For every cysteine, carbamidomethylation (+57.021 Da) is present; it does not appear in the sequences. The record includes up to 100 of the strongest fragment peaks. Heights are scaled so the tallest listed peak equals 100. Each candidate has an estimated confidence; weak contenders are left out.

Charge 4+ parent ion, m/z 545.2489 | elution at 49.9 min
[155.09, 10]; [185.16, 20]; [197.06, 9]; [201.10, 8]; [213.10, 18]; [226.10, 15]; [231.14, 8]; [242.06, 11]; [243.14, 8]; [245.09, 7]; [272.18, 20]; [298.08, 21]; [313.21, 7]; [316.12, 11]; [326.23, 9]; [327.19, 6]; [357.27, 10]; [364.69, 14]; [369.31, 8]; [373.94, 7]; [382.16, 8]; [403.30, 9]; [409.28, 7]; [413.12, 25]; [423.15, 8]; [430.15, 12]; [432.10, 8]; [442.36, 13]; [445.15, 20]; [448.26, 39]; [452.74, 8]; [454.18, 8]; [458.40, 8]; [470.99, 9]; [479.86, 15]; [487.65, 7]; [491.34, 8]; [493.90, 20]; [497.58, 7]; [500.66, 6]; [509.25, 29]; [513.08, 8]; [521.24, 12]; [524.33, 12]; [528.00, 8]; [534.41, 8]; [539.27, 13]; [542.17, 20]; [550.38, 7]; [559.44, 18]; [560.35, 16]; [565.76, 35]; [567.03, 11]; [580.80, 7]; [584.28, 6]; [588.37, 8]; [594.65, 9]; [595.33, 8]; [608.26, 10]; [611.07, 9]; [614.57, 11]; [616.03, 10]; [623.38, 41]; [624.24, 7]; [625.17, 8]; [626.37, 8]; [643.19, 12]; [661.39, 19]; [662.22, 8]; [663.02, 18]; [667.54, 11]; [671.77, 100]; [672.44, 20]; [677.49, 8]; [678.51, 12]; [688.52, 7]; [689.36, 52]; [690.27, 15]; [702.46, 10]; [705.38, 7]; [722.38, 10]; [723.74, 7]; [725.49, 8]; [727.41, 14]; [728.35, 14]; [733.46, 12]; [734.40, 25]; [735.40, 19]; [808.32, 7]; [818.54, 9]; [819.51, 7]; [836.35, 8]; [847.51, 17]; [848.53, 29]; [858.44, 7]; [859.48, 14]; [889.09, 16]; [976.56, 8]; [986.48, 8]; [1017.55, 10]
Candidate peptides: {"FPAEDEFPDLSAHNNHMAK[+8.0142]": 0.99}
Molecular formula: C89[13C]6H136N24[15N]2O31S
Calculated monoisotopic mass: 2176.9728 Da
Protein: Creatine kinase B-type (CKB, P12277)
Organism: Homo sapiens
Precursor neutral mass: 2176.966 Da
Order taken from the database: F1-P2, D5-E6, S11-A12, N15-H16
Peak labels:
  155.09 y1
  226.10 y2
  245.09 b2
  298.08 b3-H2O
  316.12 b3
  357.27 y3
  445.15 b4
  448.26 y12+++
  509.25 y9++
  542.17 b5-H2O
  565.76 y10++
  608.26 y5
  623.38 y11++
  671.77 y12++
  689.36 b6
  690.27 b6 isotope
  705.38 y6-NH3
  722.38 y6
  836.35 b7
  859.48 y7
  1017.55 y9

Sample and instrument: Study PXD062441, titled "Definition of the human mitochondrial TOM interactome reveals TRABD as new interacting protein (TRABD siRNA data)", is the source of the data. Sample species: Homo sapiens. Recorded for this sample: strain: HEK293 Flp-In T-REx; material: whole cell lysate; medium: SILAC DMEM high glucose with 10% dialyzed FBS; time: 72 h after siRNA transfection; silac mix: TRABD siRNA versus non-targeting siRNA. Digest: trypsin. Instrument: Orbitrap Ascend (fragmentation by HCD). MS2 resolution: low (0.5 m/z tolerance).